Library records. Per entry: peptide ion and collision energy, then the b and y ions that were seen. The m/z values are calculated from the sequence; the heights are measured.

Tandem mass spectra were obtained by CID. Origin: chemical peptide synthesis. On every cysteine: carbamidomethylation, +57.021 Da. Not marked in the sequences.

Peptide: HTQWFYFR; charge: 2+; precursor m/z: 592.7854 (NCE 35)
> 175.119 2 [y1+]
> 239.114 34 [b2+]
> 277.130 1 [b4++]
> 322.187 4 [y2+]
> 367.172 4 [b3+]
> 409.703 1 [y5++]
> 485.251 12 [y3+]
> 524.256 4 [y7++]
> 553.252 19 [b4+]
> 632.319 19 [y4+]
> 700.320 5 [b5+]
> 818.398 46 [y5+]
> 863.383 5 [b6+]
> 946.457 100 [y6+]
> 1010.452 5 [b7+]
> 1047.505 52 [y7+]

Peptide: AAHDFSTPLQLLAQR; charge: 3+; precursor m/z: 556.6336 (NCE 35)
> 175.119 4 [y1+]
> 244.153 1 [y4++]
> 280.140 1 [b3+]
> 300.695 6 [y5++]
> 303.178 20 [y2+]
> 364.724 11 [y6++]
> 365.661 2 [b7++]
> 374.215 100 [y3+]
> 395.167 1 [b4+]
> 414.188 12 [b8++]
> 421.266 2 [y7++]
> 469.793 55 [y8++]
> 470.730 26 [b9++]
> 487.299 72 [y4+]
> 520.317 3 [y9++]
> 534.759 69 [b10++]
> 542.236 6 [b5+]
> 563.833 1 [y10++]
> 591.301 81 [b11++]
> 600.383 53 [y5+]
> 637.367 1 [y11++]
> 647.843 55 [b12++]
> 683.362 16 [b13++]
> 728.441 26 [y6+]
> 730.315 27 [b7+]
> 747.391 9 [b14++]
> 763.410 1 [y13++]
> 827.368 1 [b8+]
> 841.525 2 [y7+]
> 938.578 2 [y8+]
> 940.452 10 [b9+]
> 1039.626 1 [y9+]
> 1068.511 7 [b10+]
> 1126.658 1 [y10+]
> 1181.595 2 [b11+]
> 1294.679 1 [b12+]

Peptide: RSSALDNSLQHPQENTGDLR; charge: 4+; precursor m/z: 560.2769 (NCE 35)
> 166.090 1 [b3++]
> 175.119 2 [y1+]
> 202.119 1 [y3++]
> 244.140 6 [b2+]
> 258.150 13 [b5++]
> 281.153 7 [y5++]
> 288.203 57 [y2+]
> 315.664 19 [b6++]
> 331.172 4 [b3+]
> 338.175 5 [y6++]
> 372.685 22 [b7++]
> 402.210 60 [b4+]
> 403.230 19 [y3+]
> 416.201 91 [b8++]
> 432.209 6 [y11+++]
> 436.221 2 [b12+++]
> 460.251 61 [y4+]
> 469.904 17 [y12+++]
> 472.743 79 [b9++]
> 498.915 16 [y13+++]
> 515.252 100 [y9++]
> 515.294 100 [b5+]
> 521.922 7 [b14+++]
> 559.936 1 [b15+++]
> 561.299 1 [y5+]
> 575.271 31 [y15+++]
> 583.781 24 [y10++]
> 605.302 6 [b11++]
> 612.626 5 [b17+++]
> 612.966 5 [y16+++]
> 630.321 65 [b6+]
> 647.810 89 [y11++]
> 653.829 3 [b12++]
> 675.342 13 [y6+]
> 688.663 9 [b19+++]
> 704.352 58 [y12++]
> 744.363 21 [b7+]
> 747.868 73 [y13++]
> 782.379 18 [b14++]
> 804.890 43 [y14++]
> 831.396 19 [b8+]
> 839.401 7 [b15++]
> 862.403 16 [y15++]
> 889.924 1 [b16++]
> 918.435 1 [b17++]
> 918.945 1 [y16++]
> 932.443 1 [y8+]
> 944.480 2 [b9+]
> 954.464 1 [y17++]
> 1029.496 2 [y9+]
> 1041.496 1 [y19++]
> 1166.555 1 [y10+]
> 1407.698 1 [y12+]

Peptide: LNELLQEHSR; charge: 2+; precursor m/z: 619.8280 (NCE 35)
> 175.119 1 [y1+]
> 228.134 18 [b2+]
> 262.151 16 [y2+]
> 328.659 1 [y5++]
> 357.177 42 [b3+]
> 385.201 4 [y6++]
> 399.210 33 [y3+]
> 441.743 15 [y7++]
> 470.261 25 [b4+]
> 489.256 2 [b8++]
> 506.265 29 [y8++]
> 528.253 51 [y4+]
> 563.286 40 [y9++]
> 583.345 12 [b5+]
> 656.311 100 [y5+]
> 711.404 6 [b6+]
> 769.395 100 [y6+]
> 840.446 5 [b7+]
> 882.479 46 [y7+]
> 977.505 16 [b8+]
> 1011.522 27 [y8+]
> 1064.537 7 [b9+]
> 1125.565 2 [y9+]

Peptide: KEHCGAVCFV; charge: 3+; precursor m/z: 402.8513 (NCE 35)
> 118.086 8 [y1+]
> 198.106 1 [b3++]
> 258.145 1 [b2+]
> 265.155 14 [y2+]
> 278.121 1 [b4++]
> 306.632 1 [b5++]
> 342.150 1 [b6++]
> 391.684 10 [b7++]
> 395.204 1 [b3+]
> 425.185 1 [y3+]
> 471.700 100 [b8++]
> 475.205 1 [y8++]
> 524.254 1 [y4+]
> 612.256 1 [b5+]
> 652.312 1 [y6+]
> 683.293 1 [b6+]
> 782.361 1 [b7+]
> 812.343 1 [y7+]
> 942.392 1 [b8+]
> 949.402 1 [y8+]

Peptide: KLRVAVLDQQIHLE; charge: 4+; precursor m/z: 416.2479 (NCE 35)
> 148.060 4 [y1+]
> 190.136 1 [b5+++]
> 223.159 1 [b6+++]
> 242.186 1 [b2+]
> 249.182 1 [b4++]
> 256.147 7 [y4++]
> 260.853 5 [b7+++]
> 261.145 5 [y2+]
> 299.196 3 [b8+++]
> 320.177 10 [y5++]
> 334.234 12 [b6++]
> 341.882 64 [b9+++]
> 384.206 1 [y6++]
> 384.568 97 [b10+++]
> 390.776 36 [b7++]
> 398.203 53 [y3+]
> 398.287 53 [b3+]
> 422.263 4 [b11+++]
> 448.290 61 [b8++]
> 467.949 5 [b12+++]
> 474.268 1 [y12+++]
> 497.356 1 [b4+]
> 498.261 1 [y8++]
> 505.644 12 [b13+++]
> 511.287 100 [y4+]
> 512.319 96 [b9++]
> 568.393 8 [b5+]
> 576.348 45 [b10++]
> 583.314 1 [y10++]
> 639.346 29 [y5+]
> 667.461 1 [b6+]
> 701.420 1 [b12++]
> 767.405 1 [y6+]
> 767.441 1 [y13++]
> 882.432 1 [y7+]
> 895.572 1 [b8+]

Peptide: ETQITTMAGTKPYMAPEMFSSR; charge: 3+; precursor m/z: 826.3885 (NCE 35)
> 262.151 1 [y2+]
> 314.150 1 [y5++]
> 349.183 3 [y3+]
> 359.156 4 [b3+]
> 427.197 23 [y7++]
> 462.716 11 [y8++]
> 472.240 4 [b4+]
> 496.251 5 [y4+]
> 528.236 3 [y9++]
> 573.288 5 [b5+]
> 581.792 1 [b11++]
> 609.768 1 [y10++]
> 627.292 11 [y5+]
> 630.319 1 [b12++]
> 658.294 84 [y11++]
> 674.336 4 [b6+]
> 711.850 2 [b13++]
> 722.342 30 [y12++]
> 756.334 8 [y6+]
> 772.865 11 [y13++]
> 777.371 10 [b14++]
> 801.376 56 [y14++]
> 805.376 15 [b7+]
> 812.889 23 [b15++]
> 836.895 32 [y15++]
> 853.387 100 [y7+]
> 861.415 1 [b16++]
> 876.413 9 [b8+]
> 902.415 26 [y16++]
> 924.424 22 [y8+]
> 933.435 2 [b9+]
> 952.939 34 [y17++]
> 991.457 3 [b18++]
> 1034.482 13 [b10+]
> 1055.465 10 [y9+]
> 1060.005 24 [y19++]
> 1064.991 3 [b19++]
> 1108.507 2 [b20++]
> 1124.034 13 [y20++]
> 1152.023 1 [b21++]
> 1162.577 15 [b11+]
> 1218.528 4 [y10+]
> 1315.581 16 [y11+]
> 1422.693 1 [b13+]
> 1553.734 2 [b14+]
> 1601.745 1 [y14+]
> 1624.771 6 [b15+]

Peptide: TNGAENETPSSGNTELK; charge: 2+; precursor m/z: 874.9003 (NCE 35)
> 260.197 1 [y2+]
> 273.119 1 [b3+]
> 344.156 1 [b4+]
> 389.239 1 [y3+]
> 418.211 1 [y8++]
> 473.199 2 [b5+]
> 490.287 3 [y4+]
> 517.262 1 [y10++]
> 587.242 2 [b6+]
> 604.330 1 [y5+]
> 638.804 1 [y12++]
> 661.352 6 [y6+]
> 703.326 1 [y13++]
> 716.285 6 [b7+]
> 738.844 2 [y14++]
> 748.384 6 [y7+]
> 767.355 5 [y15++]
> 817.332 13 [b8+]
> 824.376 1 [y16++]
> 835.416 4 [y8+]
> 914.385 4 [b9+]
> 932.468 100 [y9+]
> 1001.417 1 [b10+]
> 1033.516 42 [y10+]
> 1088.449 1 [b11+]
> 1145.471 1 [b12+]
> 1162.559 9 [y11+]
> 1259.513 3 [b13+]
> 1276.602 13 [y12+]
> 1360.561 1 [b14+]
> 1405.644 5 [y13+]
> 1476.681 1 [y14+]
> 1489.604 3 [b15+]
> 1533.703 1 [y15+]
> 1602.688 2 [b16+]
> 1647.746 1 [y16+]

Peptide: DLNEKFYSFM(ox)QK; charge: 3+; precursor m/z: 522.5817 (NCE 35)
> 147.113 1 [y1+]
> 229.118 15 [b2+]
> 275.171 1 [y2+]
> 285.141 2 [y4++]
> 328.657 10 [y5++]
> 343.161 2 [b3+]
> 374.187 2 [b6++]
> 410.189 12 [y6++]
> 422.207 5 [y3+]
> 472.204 3 [b4+]
> 483.723 2 [y7++]
> 499.235 4 [b8++]
> 547.771 5 [y8++]
> 569.275 12 [y4+]
> 572.769 1 [b9++]
> 600.299 3 [b5+]
> 612.292 16 [y9++]
> 646.287 1 [b10++]
> 656.307 30 [y5+]
> 669.313 100 [y10++]
> 710.316 2 [b11++]
> 725.855 1 [y11++]
> 747.367 12 [b6+]
> 819.371 5 [y6+]
> 910.430 4 [b7+]
> 966.439 1 [y7+]
> 997.463 1 [b8+]
> 1094.534 1 [y8+]
> 1144.531 1 [b9+]
> 1291.566 1 [b10+]

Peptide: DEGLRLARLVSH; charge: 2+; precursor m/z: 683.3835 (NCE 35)
> 243.109 2 [y2+]
> 245.077 1 [b2+]
> 302.098 1 [b3+]
> 342.177 1 [y3+]
> 378.206 1 [b7++]
> 415.182 1 [b4+]
> 455.261 2 [y4+]
> 456.257 5 [b8++]
> 476.296 1 [y8++]
> 512.799 3 [b9++]
> 532.838 1 [y9++]
> 561.349 34 [y10++]
> 562.333 9 [b10++]
> 571.283 4 [b5+]
> 605.849 10 [b11++]
> 611.362 3 [y5+]
> 625.870 100 [y11++]
> 682.399 1 [y6+]
> 684.367 1 [b6+]
> 755.405 1 [b7+]
> 795.484 4 [y7+]
> 911.506 1 [b8+]
> 951.585 1 [y8+]
> 1024.590 1 [b9+]
> 1064.669 1 [y9+]
> 1121.690 1 [y10+]
> 1123.658 1 [b10+]
> 1210.690 5 [b11+]

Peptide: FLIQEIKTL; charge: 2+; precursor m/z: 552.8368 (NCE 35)
> 233.150 100 [y2+]
> 261.160 66 [b2+]
> 302.189 1 [y5++]
> 361.245 54 [y3+]
> 366.219 2 [y6++]
> 374.244 22 [b3+]
> 422.761 60 [y7++]
> 436.766 7 [b7++]
> 474.329 42 [y4+]
> 487.289 84 [b8++]
> 502.302 16 [b4+]
> 603.371 38 [y5+]
> 631.345 27 [b5+]
> 731.430 66 [y6+]
> 744.429 77 [b6+]
> 844.514 76 [y7+]
> 872.524 63 [b7+]
> 957.598 3 [y8+]
> 973.572 23 [b8+]

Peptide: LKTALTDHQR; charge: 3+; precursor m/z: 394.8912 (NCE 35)
> 152.092 1 [y2++]
> 172.121 1 [b3++]
> 175.119 1 [y1+]
> 220.622 12 [y3++]
> 242.186 18 [b2+]
> 264.181 1 [b5++]
> 278.135 3 [y4++]
> 303.178 5 [y2+]
> 314.705 1 [b6++]
> 328.659 5 [y5++]
> 343.234 2 [b3+]
> 372.219 2 [b7++]
> 385.201 12 [y6++]
> 414.271 1 [b4+]
> 420.720 10 [y7++]
> 440.236 9 [y3+]
> 440.748 9 [b8++]
> 471.244 100 [y8++]
> 504.777 1 [b9++]
> 527.355 3 [b5+]
> 535.291 19 [y9++]
> 555.263 4 [y4+]
> 628.403 1 [b6+]
> 656.311 6 [y5+]
> 743.430 3 [b7+]
> 769.395 2 [y6+]
> 840.432 1 [y7+]
> 941.480 1 [y8+]

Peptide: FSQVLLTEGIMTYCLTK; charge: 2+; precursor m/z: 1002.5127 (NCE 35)
> 361.245 4 [y3+]
> 363.166 2 [b3+]
> 462.235 5 [b4+]
> 521.275 34 [y4+]
> 543.770 1 [y9++]
> 575.319 10 [b5+]
> 608.291 1 [y10++]
> 684.339 38 [y5+]
> 688.403 18 [b6+]
> 715.357 1 [y12++]
> 785.386 54 [y6+]
> 789.451 12 [b7+]
> 821.433 2 [y14++]
> 885.462 5 [y15++]
> 916.427 79 [y7+]
> 918.493 34 [b8+]
> 928.978 2 [y16++]
> 975.515 18 [b9+]
> 1029.511 23 [y8+]
> 1086.532 100 [y9+]
> 1088.599 43 [b10+]
> 1215.575 44 [y10+]
> 1219.639 28 [b11+]
> 1316.622 66 [y11+]
> 1320.687 18 [b12+]
> 1429.707 36 [y12+]
> 1483.750 15 [b13+]
> 1542.791 17 [y13+]
> 1641.859 3 [y14+]
> 1643.781 3 [b14+]
> 1756.865 4 [b15+]
> 1857.912 9 [b16+]